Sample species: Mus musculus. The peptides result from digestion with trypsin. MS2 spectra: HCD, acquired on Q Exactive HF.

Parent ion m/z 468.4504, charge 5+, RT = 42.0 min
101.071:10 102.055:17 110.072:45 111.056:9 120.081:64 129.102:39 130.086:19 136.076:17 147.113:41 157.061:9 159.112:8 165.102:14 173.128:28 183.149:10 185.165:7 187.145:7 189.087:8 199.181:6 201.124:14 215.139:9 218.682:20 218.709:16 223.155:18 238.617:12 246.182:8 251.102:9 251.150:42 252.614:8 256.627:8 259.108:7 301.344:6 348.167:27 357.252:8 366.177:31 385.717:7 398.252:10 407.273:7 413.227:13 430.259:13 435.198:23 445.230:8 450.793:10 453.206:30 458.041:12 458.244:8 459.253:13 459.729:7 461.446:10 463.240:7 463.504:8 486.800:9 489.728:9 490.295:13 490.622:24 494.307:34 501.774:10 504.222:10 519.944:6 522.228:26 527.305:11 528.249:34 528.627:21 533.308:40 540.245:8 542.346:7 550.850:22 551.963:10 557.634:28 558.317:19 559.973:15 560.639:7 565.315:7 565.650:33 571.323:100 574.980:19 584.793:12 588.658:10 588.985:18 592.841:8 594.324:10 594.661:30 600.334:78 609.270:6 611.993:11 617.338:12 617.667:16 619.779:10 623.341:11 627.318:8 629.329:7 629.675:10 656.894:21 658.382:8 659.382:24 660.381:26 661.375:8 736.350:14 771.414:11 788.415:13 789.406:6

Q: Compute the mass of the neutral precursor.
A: 2337.216 Da, i.e. (m/z − 1.00728) × 5.

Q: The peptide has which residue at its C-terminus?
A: K = lysine.

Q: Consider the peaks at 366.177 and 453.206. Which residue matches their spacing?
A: Here the gap is 87.029, a match for serine (S) with its residue mass of 87.032.

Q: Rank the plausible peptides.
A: HLDSSSNERPDISSIQRRIK
Estimated confidence: 99%

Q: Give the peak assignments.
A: 571.323 (y14^3), 600.334 (y15^3), 110.072 (imm. H), 251.150 (b2), 147.113 (y1), 533.308 (y13^3), 129.102 (y1-18), 494.307 (y8^2), 366.177 (b3), 453.206 (b4), 348.167 (b3-18), 522.228 (b5-18), 435.198 (b4-18), 550.850 (y9^2), 656.894 (y11^2), 130.086 (y1-17), 223.155 (a2), 102.055 (imm. E), 490.295 (y12^3), 450.793 (y7^2), 101.071 (imm. Q), 619.779 (b11^2), 398.252 (internal-IQR), 540.245 (b5), 407.273 (y6^2)

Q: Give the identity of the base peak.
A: The ion at m/z 571.323 is y14^3, corresponding to the last 14 residues (NERPDISSIQRRIK), charge 3+.

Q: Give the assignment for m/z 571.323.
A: The peak at m/z 571.323 comes from y14^3, that is, the last 14 residues (NERPDISSIQRRIK), charge 3+.

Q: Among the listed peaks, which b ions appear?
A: b2, b3, b4, b5 and b11.

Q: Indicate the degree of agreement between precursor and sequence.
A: With a calculated m/z of 468.4503, the error comes to +0.3 ppm.